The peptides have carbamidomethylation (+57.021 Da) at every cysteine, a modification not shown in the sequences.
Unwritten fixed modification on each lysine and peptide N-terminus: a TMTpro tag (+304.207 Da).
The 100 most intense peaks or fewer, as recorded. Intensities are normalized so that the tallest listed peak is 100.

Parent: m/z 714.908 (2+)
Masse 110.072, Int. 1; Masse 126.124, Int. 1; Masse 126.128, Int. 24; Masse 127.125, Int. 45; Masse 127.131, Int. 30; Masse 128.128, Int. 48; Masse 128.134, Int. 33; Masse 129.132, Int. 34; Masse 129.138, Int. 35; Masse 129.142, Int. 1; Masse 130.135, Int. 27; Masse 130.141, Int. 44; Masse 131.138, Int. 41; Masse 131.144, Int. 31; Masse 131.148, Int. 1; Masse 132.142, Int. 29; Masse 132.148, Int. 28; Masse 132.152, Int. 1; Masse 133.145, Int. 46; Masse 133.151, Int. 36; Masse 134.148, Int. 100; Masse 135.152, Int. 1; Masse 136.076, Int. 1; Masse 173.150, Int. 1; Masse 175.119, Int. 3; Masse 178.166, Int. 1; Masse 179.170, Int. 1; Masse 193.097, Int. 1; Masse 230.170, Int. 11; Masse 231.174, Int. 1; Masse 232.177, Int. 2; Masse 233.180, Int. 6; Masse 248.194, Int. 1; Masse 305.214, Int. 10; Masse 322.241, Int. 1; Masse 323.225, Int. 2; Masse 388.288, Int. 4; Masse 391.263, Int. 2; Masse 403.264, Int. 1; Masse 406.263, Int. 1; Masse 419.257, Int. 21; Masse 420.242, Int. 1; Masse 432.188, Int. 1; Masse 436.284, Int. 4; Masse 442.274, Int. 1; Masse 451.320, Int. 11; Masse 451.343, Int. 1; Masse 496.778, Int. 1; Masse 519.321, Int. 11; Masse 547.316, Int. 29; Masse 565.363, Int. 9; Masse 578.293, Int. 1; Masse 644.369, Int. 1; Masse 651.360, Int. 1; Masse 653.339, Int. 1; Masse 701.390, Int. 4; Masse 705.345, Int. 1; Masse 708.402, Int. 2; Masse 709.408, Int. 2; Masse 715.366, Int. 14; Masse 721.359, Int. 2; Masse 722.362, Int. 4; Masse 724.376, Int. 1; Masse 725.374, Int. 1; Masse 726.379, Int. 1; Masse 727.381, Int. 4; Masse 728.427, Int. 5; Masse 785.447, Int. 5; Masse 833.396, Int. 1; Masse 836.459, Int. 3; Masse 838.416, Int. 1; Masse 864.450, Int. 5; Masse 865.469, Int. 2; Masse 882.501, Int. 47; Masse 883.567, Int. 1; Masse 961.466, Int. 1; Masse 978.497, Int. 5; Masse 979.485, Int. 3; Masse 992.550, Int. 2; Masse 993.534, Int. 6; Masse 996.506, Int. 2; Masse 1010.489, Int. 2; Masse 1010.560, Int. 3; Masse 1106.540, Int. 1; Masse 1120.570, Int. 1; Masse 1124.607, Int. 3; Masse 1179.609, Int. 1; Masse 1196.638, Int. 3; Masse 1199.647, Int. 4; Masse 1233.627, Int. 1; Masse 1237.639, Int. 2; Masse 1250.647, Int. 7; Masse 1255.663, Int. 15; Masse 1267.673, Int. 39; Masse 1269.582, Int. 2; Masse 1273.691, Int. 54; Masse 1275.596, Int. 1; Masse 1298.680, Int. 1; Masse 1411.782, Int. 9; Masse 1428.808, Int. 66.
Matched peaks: reporter ion at 126.124, reporter ion at 126.128, reporter ion at 127.125, reporter ion at 127.131, reporter ion at 128.128, reporter ion at 128.134, reporter ion at 129.132, reporter ion at 129.138, reporter ion at 129.142, reporter ion at 130.135, reporter ion at 130.141, reporter ion at 131.138, reporter ion at 131.144, reporter ion at 131.148, reporter ion at 132.142, reporter ion at 132.148, reporter ion at 132.152, reporter ion at 133.145, reporter ion at 133.151, reporter ion at 134.148, reporter ion at 135.152, Imm-Y at 136.076, intact tag at 305.214, a1 at 391.263, b1 at 419.257, int(PGYN) at 432.188, y1 at 451.320, a2 at 519.321, b2 at 547.316, y2 at 565.363, b3 at 644.369, b4 at 701.390, y3 at 728.427, y4 at 785.447, a5 at 836.459, b5 at 864.450, y5-NH3 at 865.469, y5 at 882.501, b6-NH3 at 961.466, b6 at 978.497, b6+i at 979.485, y6-NH3 at 993.534, y6 at 1010.560, parent at 1428.808
Best candidate: NQPGYNK
How sure: near certain, 99%
Runners-up: nothing close
Modifications: only the fixed ones; Protein match: C-type mannose receptor 2 (MRC2, A0A9F5JDK7); Protein positions: 604-610; Species: Python bivittatus; Observed mass: 1427.801 Da; Residues whose order the peaks leave open: none

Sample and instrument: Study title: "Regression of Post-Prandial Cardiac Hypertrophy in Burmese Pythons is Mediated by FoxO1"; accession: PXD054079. Sample: Python bivittatus. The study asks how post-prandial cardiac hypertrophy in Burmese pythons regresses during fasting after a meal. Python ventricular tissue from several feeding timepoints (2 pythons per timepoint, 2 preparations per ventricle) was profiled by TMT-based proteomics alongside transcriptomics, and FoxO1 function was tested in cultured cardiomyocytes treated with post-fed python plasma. Conditions of this sample: material: heart ventricle tissue; mixed: pooled feeding timepoints (TMT multiplex). The proteins underwent trypsin digestion. Which instrument? Q Exactive HF-X. Charge deconvolution was applied to those fragments whose charge was readable.